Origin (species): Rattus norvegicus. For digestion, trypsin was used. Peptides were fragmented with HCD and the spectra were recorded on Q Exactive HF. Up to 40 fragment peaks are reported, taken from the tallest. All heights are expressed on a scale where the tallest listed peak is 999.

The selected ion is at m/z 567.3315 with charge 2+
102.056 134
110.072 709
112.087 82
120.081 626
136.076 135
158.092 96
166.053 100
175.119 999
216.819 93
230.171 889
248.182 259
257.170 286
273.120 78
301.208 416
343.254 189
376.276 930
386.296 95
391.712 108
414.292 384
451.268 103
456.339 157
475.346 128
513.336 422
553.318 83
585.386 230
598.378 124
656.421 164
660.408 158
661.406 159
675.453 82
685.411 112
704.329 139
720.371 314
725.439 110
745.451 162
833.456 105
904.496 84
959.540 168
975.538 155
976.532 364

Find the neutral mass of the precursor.
Neutral mass = 2 × (m/z − 1.00728) = 1132.648 Da.

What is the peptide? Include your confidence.
(+229.16)-AIPSFVDR, probability 98%

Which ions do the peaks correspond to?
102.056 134 ?
110.072 709 ?
112.087 82 imm(R-NH3)
120.081 626 imm(F)
136.076 135 ?
158.092 96 y1-NH3
166.053 100 ?
175.119 999 y1
216.819 93 ?
230.171 889 cleaved tag
248.182 259 ?
257.170 286 ?
273.120 78 y2-NH3
301.208 416 b1
343.254 189 ?
376.276 930 ?
386.296 95 a2
391.712 108 ?
414.292 384 b2
451.268 103 ?
456.339 157 ?
475.346 128 ?
513.336 422 ?
553.318 83 ?
585.386 230 ?
598.378 124 b4
656.421 164 ?
660.408 158 ?
661.406 159 ?
675.453 82 ?
685.411 112 ?
704.329 139 ?
720.371 314 y6
725.439 110 ?
745.451 162 b5
833.456 105 y7
904.496 84 ?
959.540 168 b7
975.538 155 ?
976.532 364 ?

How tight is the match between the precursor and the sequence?
Error in ppm: +3.6 (calculated m/z 567.3295).

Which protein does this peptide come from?
Ubiquitin carboxyl-terminal hydrolase 16 (Usp16, Q2KJ09), residues 349 to 356.